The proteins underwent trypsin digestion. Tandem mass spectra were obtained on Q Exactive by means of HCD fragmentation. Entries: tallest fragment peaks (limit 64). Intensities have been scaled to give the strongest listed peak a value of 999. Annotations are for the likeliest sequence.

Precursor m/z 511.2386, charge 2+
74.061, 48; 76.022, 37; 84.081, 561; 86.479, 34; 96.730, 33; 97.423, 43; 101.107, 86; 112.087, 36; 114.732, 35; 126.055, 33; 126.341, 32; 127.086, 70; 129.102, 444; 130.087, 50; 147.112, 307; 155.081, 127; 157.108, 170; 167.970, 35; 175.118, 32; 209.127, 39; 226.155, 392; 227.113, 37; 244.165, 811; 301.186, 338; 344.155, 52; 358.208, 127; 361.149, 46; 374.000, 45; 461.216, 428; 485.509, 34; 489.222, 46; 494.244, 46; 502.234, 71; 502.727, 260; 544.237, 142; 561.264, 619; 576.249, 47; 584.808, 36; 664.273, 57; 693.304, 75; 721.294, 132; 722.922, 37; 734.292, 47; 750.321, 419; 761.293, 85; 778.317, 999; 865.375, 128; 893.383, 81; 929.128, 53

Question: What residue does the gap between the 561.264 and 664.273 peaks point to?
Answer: That is a gap of 103.009, so it matches cysteine (C) (residue mass 103.009).

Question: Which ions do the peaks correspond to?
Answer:
- 74.061: imm. T
- 84.081: imm. K-NH3
- 101.107: imm. K
- 112.087: imm. R-NH3
- 127.086: internal GP-CO
- 129.102: y1-H2O
- 130.087: y1-NH3
- 147.112: y1
- 155.081: internal GP
- 226.155: y2-H2O
- 227.113: b2-NH3
- 244.165: y2
- 301.186: y3
- 358.208: y4
- 361.149: b7^2+
- 461.216: y5
- 502.234: parent-H2O^2+
- 502.727: parent-NH3^2+
- 544.237: b5-NH3
- 561.264: b5
- 576.249: y6
- 664.273: b6
- 721.294: b7
- 750.321: a8
- 761.293: b8-NH3
- 778.317: b8
- 865.375: y9

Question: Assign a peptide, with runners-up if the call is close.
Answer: {"RSTTDCGGPK": "confident"}

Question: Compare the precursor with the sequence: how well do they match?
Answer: That is an error of -3.1 ppm, since the calculated m/z is 511.2402.